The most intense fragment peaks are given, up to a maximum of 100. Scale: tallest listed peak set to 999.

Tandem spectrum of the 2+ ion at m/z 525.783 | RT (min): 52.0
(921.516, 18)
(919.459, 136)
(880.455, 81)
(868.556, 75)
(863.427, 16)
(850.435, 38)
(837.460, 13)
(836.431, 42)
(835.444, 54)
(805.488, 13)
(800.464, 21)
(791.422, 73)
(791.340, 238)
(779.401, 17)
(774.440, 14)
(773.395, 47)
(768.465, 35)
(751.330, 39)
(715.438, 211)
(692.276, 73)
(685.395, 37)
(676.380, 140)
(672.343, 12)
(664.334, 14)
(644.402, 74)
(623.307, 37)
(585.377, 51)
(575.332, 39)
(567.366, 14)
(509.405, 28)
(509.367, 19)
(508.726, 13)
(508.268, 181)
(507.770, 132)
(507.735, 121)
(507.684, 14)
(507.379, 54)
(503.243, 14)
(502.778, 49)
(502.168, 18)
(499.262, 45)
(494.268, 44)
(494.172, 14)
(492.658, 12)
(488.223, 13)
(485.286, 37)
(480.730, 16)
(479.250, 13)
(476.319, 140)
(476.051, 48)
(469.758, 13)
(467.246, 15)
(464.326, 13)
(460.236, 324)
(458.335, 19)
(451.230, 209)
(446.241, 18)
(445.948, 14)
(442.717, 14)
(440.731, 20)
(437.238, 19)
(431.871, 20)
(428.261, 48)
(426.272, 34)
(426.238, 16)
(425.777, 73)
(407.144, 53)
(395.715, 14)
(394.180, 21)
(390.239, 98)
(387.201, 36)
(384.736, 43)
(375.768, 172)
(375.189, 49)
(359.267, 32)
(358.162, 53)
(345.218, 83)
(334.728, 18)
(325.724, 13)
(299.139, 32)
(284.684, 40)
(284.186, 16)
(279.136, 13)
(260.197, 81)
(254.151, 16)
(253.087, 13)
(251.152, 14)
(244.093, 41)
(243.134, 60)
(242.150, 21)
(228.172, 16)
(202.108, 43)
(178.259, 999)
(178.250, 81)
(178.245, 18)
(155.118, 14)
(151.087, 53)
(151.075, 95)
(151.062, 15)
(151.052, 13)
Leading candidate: GLTRFTDQL
Probability correct: 99%
Mods: none | Molecular formula: C46H75N13O15 | Calculated monoisotopic mass: 1049.5506 Da | Species: Homo sapiens | Neutral mass: 1049.551 Da | Order taken from the database: G1-L2, D7-Q8
Matched peaks:
375.189  y3
623.307  y5
779.401  y6
880.455  y7
440.731  y7(2+)
428.261  b4
575.332  b5
676.380  b6
919.459  b8
460.236  b8(2+)
242.150  y2-18
243.134  y2-17
358.162  y3-17
863.427  y7-17
254.151  b3-18
773.395  b7-18
387.201  b7-18(2+)
451.230  b8-18(2+)

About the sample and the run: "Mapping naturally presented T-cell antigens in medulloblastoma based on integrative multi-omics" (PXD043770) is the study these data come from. Sample source (organism): Homo sapiens. Digestion enzyme: none used. Instrument used: Orbitrap Fusion Lumos. Fragmentation used: CID.